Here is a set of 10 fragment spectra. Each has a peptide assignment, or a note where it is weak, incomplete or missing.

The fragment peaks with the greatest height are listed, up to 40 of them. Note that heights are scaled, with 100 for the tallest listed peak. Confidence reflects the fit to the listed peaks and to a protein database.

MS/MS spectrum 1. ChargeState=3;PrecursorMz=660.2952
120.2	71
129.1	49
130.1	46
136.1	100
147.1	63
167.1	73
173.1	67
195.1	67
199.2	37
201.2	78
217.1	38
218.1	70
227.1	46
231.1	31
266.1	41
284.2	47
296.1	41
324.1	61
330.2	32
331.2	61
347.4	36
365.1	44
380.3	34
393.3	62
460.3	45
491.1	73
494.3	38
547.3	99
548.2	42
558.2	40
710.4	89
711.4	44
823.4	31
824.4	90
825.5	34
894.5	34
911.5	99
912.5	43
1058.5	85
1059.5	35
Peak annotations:
147.1 y1 +K
218.1 y2 +A
331.2 y3 +I
460.3 y4 +E
547.3 y5 +S
710.4 y6 +Y
824.4 y7 +N
911.5 y8 +S
1058.5 y9 +F
201.2 b2 +LS
129.1 y1-H2O
284.2 b3-H2O
823.4 b8-H3PO4
173.1 a2
120.2 immonium F
136.1 immonium Y
548.2 y5 13C
711.4 y6 13C
825.5 y7 13C
912.5 y8 13C
1059.5 y9 13C
Best match: LSTEPS[Phospho]PEFSNYSEIAK
Conf.: 80%
Alternatives: LST[Phospho]EPSPEFSNYSEIAK 10%; LS[Phospho]TEPSPEFSNYSEIAK 5%

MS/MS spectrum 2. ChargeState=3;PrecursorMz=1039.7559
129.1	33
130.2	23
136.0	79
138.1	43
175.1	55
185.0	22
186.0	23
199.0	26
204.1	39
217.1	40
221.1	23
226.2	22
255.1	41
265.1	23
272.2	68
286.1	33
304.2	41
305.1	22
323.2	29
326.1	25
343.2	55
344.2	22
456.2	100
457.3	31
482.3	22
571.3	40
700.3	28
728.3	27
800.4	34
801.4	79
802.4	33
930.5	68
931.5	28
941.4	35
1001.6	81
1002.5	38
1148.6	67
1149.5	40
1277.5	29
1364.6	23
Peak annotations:
175.1 y1 +R
272.2 y2 +P
343.2 y3 +A
456.2 y4 +I
571.3 y5 +D
700.3 y6 +E
801.4 y7 +T
930.5 y8 +E
1001.6 y9 +A
1148.6 y10 +F
1277.5 y11 +E
1364.6 y12 +S
217.1 b2 +TD
304.2 b3 +S
255.1 y2-NH3
326.1 y3-NH3
199.0 b2-H2O
941.4 b9-H3PO4
286.1 b3-H2O or y5++
136.0 immonium Y
457.3 y4 13C
802.4 y7 13C
931.5 y8 13C
1002.5 y9 13C
1149.5 y10 13C
Best match: TDSTHS[Phospho]SNESEYTFSSEFAETEDIAPR
Conf.: 30%
Alternatives: TDSTHSS[Phospho]NESEYTFSSEFAETEDIAPR 25%; TDST[Phospho]HSSNESEYTFSSEFAETEDIAPR 10%; TDSTHSSNES[Phospho]EYTFSSEFAETEDIAPR 10%

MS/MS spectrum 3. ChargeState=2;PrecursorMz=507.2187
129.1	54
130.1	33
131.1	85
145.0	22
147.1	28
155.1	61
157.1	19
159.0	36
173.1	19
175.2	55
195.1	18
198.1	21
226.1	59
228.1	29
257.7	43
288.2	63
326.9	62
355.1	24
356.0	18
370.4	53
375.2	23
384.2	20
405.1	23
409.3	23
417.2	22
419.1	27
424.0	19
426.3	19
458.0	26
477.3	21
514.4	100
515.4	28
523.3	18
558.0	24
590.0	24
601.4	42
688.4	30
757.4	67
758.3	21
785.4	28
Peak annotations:
175.2 y1 +R
288.2 y2 +I
417.2 y3 +E
514.4 y4 +P
257.7 y4++
601.4 y5 +S
688.4 y6 +S
159.0 b2 +SA
157.1 y1-H2O
757.4 y7-H3PO4
228.1 b3-H3PO4
131.1 a2
515.4 y4 13C
758.3 y7-H3PO4 13C
Best match: SAS[Phospho]SSPEIR
Conf.: 90%
PTMs: phosphorylation on S3
Share of listed intensity explained: 45%

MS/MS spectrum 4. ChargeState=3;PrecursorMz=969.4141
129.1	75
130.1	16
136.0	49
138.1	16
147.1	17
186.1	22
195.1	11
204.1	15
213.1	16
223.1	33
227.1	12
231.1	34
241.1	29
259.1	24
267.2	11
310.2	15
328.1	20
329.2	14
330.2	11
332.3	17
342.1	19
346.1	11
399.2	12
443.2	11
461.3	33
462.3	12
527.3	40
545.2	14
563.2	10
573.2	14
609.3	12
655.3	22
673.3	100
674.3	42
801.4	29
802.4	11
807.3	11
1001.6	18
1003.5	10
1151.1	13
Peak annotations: no ion series assigned
Best match: no peptide assigned

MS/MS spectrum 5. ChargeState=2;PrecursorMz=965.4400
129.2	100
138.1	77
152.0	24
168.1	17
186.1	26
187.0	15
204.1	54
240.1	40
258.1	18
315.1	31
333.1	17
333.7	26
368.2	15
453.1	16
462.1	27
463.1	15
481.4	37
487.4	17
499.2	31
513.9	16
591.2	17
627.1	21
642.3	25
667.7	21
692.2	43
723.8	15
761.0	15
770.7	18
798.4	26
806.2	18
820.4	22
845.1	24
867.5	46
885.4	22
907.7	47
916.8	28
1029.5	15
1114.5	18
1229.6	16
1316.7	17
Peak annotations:
204.1 y2 +GK
333.1 y3 +E
462.1 y4 +E
591.2 y5 +E
692.2 y6 +T
820.4 y7 +K
258.1 b2 +EQ
499.2 b4 +KL
129.2 y1-H2O
186.1 y2-H2O
315.1 y3-H2O
723.8 y13-H3PO4++
240.1 b2-H2O
368.2 b3-H2O
Best match: EQKLS[Phospho]TDDLKTEEEGK
Conf.: 70%
Alternatives: EQKLST[Phospho]DDLKTEEEGK 30%

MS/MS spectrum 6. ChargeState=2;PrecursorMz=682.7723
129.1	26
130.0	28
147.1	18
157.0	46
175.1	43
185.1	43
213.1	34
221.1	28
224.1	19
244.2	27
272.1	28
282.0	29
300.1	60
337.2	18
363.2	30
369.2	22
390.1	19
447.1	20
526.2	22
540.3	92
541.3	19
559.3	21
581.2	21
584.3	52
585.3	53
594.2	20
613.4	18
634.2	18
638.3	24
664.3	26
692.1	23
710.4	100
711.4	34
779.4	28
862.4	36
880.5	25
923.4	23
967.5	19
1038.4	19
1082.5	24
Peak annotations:
175.1 y1 +R
363.2 y3 +ST
526.2 y4 +Y
613.4 y5 +S
710.4 y6 +P
185.1 b2 +SP
300.1 b3 +D
779.4 y7-H3PO4
880.5 y8-H3PO4
967.5 y9-H3PO4
1082.5 y10-H3PO4
282.0 b3-H2O
369.2 b4-H2O
157.0 a2
272.1 a3
711.4 y6 13C
Best match: SPDSTS[Phospho]PSYSTR
Conf.: 98%
PTMs: phosphorylation on S6
Share of listed intensity explained: 46%

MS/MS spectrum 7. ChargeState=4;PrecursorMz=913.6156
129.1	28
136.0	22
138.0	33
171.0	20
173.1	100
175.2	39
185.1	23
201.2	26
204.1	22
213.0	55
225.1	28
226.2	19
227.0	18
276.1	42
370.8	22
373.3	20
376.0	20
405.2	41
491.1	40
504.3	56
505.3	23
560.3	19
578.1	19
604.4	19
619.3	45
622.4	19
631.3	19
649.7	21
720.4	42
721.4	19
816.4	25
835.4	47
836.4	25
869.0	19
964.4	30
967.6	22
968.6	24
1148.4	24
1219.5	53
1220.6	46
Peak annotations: no ion series assigned
Best match: not identified

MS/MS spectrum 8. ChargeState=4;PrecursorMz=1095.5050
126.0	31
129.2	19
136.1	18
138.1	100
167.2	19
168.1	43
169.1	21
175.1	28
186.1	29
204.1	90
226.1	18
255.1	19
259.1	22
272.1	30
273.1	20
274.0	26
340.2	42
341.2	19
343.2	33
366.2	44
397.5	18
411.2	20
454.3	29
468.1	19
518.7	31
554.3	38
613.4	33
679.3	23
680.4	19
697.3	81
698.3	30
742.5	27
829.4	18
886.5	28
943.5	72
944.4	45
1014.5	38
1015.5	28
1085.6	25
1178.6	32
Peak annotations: no ion series assigned
Best match: unidentified

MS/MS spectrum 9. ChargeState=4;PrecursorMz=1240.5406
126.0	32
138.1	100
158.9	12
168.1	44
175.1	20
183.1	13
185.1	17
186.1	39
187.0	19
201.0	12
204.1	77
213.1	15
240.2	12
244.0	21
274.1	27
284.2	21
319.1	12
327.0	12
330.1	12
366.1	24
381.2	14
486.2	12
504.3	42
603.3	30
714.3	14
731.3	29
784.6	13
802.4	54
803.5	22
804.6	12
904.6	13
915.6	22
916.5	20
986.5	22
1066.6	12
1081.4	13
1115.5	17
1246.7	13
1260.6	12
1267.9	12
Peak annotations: no ion series assigned
Best match: none found

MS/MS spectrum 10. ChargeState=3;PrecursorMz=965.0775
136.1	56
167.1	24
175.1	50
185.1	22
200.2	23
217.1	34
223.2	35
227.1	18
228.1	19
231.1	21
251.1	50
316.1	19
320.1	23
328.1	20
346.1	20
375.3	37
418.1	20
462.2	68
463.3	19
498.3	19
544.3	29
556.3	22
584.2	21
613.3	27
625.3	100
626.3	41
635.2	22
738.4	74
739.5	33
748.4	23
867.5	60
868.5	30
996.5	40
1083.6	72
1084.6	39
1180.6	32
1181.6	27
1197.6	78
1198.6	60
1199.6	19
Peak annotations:
175.1 y1 +R
375.3 y3 +SL
462.2 y4 +S
625.3 y5 +Y
738.4 y6 +I
867.5 y7 +E
996.5 y8 +E
1083.6 y9 +S
1197.6 y10 +N
251.1 b2 +SY
418.1 b3 +S[Phospho]
320.1 b3-H3PO4
584.2 b5-H2O
635.2 b6-H3PO4
748.4 b7-H3PO4
223.2 a2
136.1 immonium Y
463.3 y4 13C
626.3 y5 13C
739.5 y6 13C
868.5 y7 13C
1084.6 y9 13C
1198.6 y10 13C
Best match: SYS[Phospho]PSMLDYDTENLNSEEIYSSLR
Conf.: 95%
PTMs: phosphorylation on S3
Share of listed intensity explained: 73%

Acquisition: The analysed material came from Mus musculus. Data acquired on Orbitrap Fusion Lumos. Low-resolution MS/MS; allow 0.5 m/z on fragment masses.